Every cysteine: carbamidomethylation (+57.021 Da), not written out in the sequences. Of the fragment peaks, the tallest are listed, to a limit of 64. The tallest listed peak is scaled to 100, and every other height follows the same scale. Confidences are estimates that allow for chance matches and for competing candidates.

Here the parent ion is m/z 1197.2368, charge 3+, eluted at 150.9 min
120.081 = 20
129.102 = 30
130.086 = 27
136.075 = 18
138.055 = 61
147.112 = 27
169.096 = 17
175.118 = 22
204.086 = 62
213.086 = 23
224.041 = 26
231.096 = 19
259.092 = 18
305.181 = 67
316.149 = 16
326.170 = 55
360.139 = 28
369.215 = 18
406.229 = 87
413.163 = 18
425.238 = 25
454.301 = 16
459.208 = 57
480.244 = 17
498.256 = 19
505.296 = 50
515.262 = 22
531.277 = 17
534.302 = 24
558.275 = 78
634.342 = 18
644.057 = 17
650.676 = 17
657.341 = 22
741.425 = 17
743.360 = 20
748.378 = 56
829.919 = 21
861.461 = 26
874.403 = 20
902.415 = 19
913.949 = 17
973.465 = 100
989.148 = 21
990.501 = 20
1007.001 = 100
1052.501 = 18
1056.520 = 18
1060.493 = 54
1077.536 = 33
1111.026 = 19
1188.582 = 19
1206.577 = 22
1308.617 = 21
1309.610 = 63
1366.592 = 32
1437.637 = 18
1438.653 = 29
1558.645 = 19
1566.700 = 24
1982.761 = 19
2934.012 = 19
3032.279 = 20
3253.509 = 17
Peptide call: VTEEVVANMPEGLTPDLVQEACESELNEVTGTK as its M+1 isotope
Match probability: 0.90
Formula: C150H246N38O59S2 | Calculated mass: 3587.6859 Da | Share of listed intensity explained: 53% | Bonds covered: 17 of 32 | Order not fixed by the main ion series: V1-E4, A7-M9, P10-Q19, G31-T32
Peak labels: 129.10 = y1-18 | 130.09 = y1-17 | 147.11 = y1 | 213.09 = int. PD | 231.10 = int. TE | 259.09 = int. EE | 305.18 = y3 | 326.17 = int. PDL | 360.14 = int. TEE | 406.23 = y4 | 425.24 = int. PDLV | 459.21 = b4 | 498.26 = int. PEGLT | 505.30 = y5 | 558.28 = b5 | 634.34 = y6 | 657.34 = b6 | 748.38 = y7 | 861.46 = y8 | 973.47 = b9 | 990.50 = y9 | 1052.50 = b10-18 | 1077.54 = y10 | 1188.58 = y11-18 | 1206.58 = y11 | 1308.62 = y24(2+) | 1366.59 = y12 | 1437.64 = y13 | 1566.70 = y14

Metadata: The biological material was derived from Homo sapiens. Conditions of this sample: method: strong cation exchange fractionation; extract: strong cation exchange peptide fraction; fraction: SCX fraction 4. Digestion protease: trypsin. Ions fragmented via HCD.